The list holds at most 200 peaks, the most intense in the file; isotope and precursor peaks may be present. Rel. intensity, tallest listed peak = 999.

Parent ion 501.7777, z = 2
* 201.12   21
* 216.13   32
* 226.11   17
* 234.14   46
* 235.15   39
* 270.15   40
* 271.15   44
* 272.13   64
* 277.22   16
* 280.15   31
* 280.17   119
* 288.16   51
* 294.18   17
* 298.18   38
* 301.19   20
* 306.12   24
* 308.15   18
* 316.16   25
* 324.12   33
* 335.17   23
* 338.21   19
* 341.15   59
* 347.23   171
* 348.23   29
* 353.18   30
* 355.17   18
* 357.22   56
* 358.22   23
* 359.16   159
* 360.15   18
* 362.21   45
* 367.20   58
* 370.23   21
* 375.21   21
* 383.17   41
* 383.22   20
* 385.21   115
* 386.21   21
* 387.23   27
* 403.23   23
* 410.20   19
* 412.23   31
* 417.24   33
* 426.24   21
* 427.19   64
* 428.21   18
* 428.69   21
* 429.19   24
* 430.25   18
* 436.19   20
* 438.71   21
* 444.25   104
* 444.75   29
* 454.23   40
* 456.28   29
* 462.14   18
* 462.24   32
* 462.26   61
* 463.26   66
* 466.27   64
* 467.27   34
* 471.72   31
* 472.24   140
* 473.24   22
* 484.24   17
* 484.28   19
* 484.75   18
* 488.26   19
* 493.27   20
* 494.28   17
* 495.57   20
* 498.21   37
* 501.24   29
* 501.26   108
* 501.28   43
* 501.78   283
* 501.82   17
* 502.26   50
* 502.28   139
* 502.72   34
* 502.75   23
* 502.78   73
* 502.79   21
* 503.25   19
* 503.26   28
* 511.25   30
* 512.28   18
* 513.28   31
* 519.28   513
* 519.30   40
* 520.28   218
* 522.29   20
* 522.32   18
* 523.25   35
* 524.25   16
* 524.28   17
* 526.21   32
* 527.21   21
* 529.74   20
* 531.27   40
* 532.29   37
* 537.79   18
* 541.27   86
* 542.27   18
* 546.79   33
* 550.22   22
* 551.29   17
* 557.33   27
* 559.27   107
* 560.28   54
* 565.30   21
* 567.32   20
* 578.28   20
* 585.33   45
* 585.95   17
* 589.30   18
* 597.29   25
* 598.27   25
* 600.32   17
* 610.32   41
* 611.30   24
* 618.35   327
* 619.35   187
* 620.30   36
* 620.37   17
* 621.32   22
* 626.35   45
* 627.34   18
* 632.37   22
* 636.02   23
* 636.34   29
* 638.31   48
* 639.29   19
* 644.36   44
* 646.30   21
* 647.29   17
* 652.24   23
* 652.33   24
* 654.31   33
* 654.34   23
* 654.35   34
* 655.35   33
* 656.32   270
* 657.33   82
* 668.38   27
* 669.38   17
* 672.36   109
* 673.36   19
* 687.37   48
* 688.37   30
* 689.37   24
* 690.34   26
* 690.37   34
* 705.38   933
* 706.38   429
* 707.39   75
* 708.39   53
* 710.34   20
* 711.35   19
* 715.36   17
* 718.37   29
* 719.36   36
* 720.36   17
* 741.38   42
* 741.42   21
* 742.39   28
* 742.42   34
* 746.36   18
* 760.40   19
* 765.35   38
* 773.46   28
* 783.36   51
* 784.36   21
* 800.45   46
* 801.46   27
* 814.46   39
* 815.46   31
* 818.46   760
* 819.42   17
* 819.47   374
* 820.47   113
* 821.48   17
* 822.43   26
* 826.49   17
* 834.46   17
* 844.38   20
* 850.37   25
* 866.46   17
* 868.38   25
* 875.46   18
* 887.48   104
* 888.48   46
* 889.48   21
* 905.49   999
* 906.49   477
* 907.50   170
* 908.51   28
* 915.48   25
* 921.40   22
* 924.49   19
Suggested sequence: PSLSVGDISK (confidence 99%)
Mods: none
Formula: C43H75N11O16
Matched intensity: 65%
Cleavages seen: 8 of 9
Cleavage: one end was not made by the enzyme
Order taken from the database: S9-K10
Peak assignments:
216.13 → y2-18
234.14 → y2
270.15 → int. SLS-18
280.17 → b3-18
288.16 → int. SLS
298.18 → b3
347.23 → y3
348.23 → y3 13C
357.22 → a4
358.22 → a4 13C
359.16 → int. SVGD
367.20 → b4-18
385.21 → b4
386.21 → b4 13C
387.23 → int. SLSV
444.25 → y4-18
462.26 → y4
466.27 → b5-18
467.27 → b5-18 13C
484.28 → b5
501.78 → precursor^2
502.28 → precursor^2 13C
502.78 → precursor^2 13C2
519.28 → y5
520.28 → y5 13C
618.35 → y6
619.35 → y6 13C
638.31 → b7-18
656.32 → b7
657.33 → b7 13C
687.37 → y7-18
688.37 → y7-18 13C
689.37 → y7-18 13C2
705.38 → y7
706.38 → y7 13C
707.39 → y7 13C2
708.39 → y7 13C3
800.45 → y8-18
801.46 → y8-18 13C
818.46 → y8
819.47 → y8 13C
820.47 → y8 13C2
821.48 → y8 13C3
887.48 → y9-18
888.48 → y9-18 13C
889.48 → y9-18 13C2
905.49 → y9
906.49 → y9 13C
907.50 → y9 13C2
908.51 → y9 13C3

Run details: The sample analysed here came from Adineta vaga. Recorded for this sample: material: whole animal soluble protein extract. Digested with trypsin. The spectra were recorded on timsTOF Pro.